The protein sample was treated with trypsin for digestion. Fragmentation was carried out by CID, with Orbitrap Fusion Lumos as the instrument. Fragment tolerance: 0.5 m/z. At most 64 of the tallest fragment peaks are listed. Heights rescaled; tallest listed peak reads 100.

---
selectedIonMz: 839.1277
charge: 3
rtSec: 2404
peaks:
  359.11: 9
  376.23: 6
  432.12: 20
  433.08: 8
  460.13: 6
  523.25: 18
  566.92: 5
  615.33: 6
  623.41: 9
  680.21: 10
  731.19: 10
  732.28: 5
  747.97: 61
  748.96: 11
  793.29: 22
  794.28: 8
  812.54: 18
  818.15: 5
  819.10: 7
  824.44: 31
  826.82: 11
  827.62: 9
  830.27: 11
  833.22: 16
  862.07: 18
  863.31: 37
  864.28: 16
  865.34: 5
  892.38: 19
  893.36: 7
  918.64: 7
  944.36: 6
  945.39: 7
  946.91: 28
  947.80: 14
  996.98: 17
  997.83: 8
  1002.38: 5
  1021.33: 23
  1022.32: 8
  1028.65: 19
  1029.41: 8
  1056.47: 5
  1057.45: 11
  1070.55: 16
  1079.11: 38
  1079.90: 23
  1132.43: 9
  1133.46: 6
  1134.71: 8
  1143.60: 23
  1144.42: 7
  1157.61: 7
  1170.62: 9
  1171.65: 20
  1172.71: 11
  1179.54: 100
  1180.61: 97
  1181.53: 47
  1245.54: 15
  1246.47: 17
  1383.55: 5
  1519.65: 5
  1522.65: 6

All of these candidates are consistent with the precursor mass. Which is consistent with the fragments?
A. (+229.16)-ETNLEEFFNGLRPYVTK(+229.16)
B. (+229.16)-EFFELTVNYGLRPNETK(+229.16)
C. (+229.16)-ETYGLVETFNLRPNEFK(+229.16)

C, that is, (+229.16)-ETYGLVETFNLRPNEFK(+229.16).

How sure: 99%
Matched peaks: b1 359.11 | y1 376.23 | a2 or y5++ 432.12 | b2 460.13 | y2 523.25 | y7++ 566.92 | b4 680.21 | y10++ 747.97 | b5 793.29 | b5 isotope 794.28 | y11++ 812.54 | b12++ 826.82 | prec-H2O+++ 833.22 | y12++ 862.07 | y5 863.31 | y5 isotope 864.28 | b6 892.38 | b6 isotope 893.36 | y13++ 918.64 | y14++ 946.91 | b15++ 996.98 | y6-NH3 1002.38 | b7 1021.33 | b7 isotope 1022.32 | y15++ 1028.65 | b16++ 1070.55 | y16++ 1079.11 | y7 1132.43 | y7 isotope 1133.46 | y8 1246.47 | b10 1383.55